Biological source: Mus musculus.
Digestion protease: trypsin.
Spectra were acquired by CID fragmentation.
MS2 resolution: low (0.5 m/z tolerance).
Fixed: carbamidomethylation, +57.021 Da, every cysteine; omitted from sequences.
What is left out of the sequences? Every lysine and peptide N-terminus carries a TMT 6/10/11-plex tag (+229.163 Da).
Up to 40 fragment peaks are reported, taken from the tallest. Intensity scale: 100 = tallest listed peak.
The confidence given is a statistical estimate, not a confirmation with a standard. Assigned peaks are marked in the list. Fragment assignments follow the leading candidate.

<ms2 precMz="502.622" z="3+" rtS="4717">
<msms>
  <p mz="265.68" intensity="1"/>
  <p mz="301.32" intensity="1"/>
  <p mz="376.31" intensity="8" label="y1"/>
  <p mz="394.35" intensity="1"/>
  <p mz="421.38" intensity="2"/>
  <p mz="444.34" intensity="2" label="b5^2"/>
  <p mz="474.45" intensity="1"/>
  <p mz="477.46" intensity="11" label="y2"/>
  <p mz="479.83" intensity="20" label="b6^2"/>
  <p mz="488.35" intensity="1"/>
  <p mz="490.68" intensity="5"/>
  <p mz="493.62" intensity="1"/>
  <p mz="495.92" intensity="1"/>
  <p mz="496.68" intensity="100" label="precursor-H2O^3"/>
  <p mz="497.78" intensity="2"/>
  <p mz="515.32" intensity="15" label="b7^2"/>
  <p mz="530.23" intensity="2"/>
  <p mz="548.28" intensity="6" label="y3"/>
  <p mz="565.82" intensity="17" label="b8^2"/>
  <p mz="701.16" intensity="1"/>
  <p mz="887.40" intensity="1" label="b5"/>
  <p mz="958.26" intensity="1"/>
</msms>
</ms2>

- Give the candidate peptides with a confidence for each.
  GWIDWAATK
Est. probability: 0.99
Not ruled out: none in contention

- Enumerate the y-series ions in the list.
  y1, y2 and y3.

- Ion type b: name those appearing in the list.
  b5, b6, b7 and b8.